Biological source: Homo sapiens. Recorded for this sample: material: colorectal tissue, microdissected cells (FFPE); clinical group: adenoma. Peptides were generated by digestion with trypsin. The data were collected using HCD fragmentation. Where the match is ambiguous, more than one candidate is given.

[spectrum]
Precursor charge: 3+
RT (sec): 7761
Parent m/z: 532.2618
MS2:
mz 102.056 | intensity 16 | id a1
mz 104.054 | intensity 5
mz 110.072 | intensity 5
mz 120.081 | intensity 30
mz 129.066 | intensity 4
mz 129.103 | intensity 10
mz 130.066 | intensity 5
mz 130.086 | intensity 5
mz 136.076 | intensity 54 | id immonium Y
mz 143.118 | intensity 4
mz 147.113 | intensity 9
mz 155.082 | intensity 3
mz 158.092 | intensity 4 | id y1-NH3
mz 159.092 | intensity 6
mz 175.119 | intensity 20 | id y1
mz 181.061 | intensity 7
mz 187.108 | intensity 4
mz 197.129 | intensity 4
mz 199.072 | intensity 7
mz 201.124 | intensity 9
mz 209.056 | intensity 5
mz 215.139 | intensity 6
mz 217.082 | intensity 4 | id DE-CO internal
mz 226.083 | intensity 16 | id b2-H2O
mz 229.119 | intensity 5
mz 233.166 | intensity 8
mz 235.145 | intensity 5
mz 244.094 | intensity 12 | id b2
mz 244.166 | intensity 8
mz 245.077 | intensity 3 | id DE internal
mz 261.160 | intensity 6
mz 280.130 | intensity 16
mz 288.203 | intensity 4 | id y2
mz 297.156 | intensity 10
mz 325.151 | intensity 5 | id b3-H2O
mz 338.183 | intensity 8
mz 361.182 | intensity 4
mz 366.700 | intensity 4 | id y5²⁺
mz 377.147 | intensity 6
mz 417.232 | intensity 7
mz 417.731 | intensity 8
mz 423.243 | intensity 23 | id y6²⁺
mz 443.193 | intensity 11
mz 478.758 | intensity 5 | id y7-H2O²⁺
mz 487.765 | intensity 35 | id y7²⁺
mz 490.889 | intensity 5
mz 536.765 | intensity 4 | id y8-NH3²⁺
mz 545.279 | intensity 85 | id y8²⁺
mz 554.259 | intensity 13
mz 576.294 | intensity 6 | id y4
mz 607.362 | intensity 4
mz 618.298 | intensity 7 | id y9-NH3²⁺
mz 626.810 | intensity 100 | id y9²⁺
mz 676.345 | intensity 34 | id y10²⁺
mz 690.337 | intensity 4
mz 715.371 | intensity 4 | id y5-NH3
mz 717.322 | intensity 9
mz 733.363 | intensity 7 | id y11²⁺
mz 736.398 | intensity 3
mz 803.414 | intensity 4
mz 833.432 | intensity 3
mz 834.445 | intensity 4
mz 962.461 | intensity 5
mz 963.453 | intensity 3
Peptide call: ENVYDELRQC(cam)IR (99%)
Modifications: carbamidomethylation on C10
Intensity explained: 61%
Cleavages seen: 10 of 11
From protein: SWI/SNF-related matrix-associated actin-dependent regulator of chromatin subfamily A member 5 (SMARCA5, O60264)
Protein positions: 967-978
Protein's organism: Homo sapiens
Measured neutral mass: 1593.764 Da
Order not shown by the fragments: Q9-C10